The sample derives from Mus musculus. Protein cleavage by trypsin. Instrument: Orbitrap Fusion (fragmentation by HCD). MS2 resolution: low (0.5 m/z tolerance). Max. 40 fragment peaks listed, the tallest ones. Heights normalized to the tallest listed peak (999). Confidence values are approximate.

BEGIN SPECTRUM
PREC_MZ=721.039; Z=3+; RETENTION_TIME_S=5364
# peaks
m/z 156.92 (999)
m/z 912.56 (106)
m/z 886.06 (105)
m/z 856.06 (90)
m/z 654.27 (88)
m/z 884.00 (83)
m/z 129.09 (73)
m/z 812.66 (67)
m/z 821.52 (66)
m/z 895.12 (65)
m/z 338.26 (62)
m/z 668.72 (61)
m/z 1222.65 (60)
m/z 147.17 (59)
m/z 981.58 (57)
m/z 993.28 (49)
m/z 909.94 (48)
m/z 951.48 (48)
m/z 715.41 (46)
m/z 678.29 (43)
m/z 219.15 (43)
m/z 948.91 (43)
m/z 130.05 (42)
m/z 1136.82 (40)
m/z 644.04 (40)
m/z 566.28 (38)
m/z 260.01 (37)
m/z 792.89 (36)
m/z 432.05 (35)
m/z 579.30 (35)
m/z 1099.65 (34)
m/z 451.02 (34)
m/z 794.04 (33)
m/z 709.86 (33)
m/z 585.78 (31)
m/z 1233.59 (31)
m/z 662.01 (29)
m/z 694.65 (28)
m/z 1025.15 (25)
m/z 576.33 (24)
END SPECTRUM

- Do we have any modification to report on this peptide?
  Yes, as follows: acetylation on the N-terminus.

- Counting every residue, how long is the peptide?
  Peptide length = 18 residues.

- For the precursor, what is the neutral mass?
  A neutral mass of 2160.095 Da follows from (m/z − 1.00728) × 3.

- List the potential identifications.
  [+42.0106]-SAHLQWMVVRNCSSFLIK (99%)

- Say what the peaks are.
  912.56 y15 2+ | 886.06 b15-H2O 2+ | 856.06 y14 2+ | 654.27 y16 3+ | 129.09 y1-H2O | 821.52 b14 2+ | 895.12 b15 2+ | 338.26 b3 | 147.17 y1 | 951.48 b16 2+ | 678.29 y17 3+ | 579.30 b5 | 694.65 y6

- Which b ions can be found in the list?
  b3, b5, b14, b15 and b16.

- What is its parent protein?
  Large ribosomal subunit protein eL28 (Rpl28, P41105), residues 2 to 19.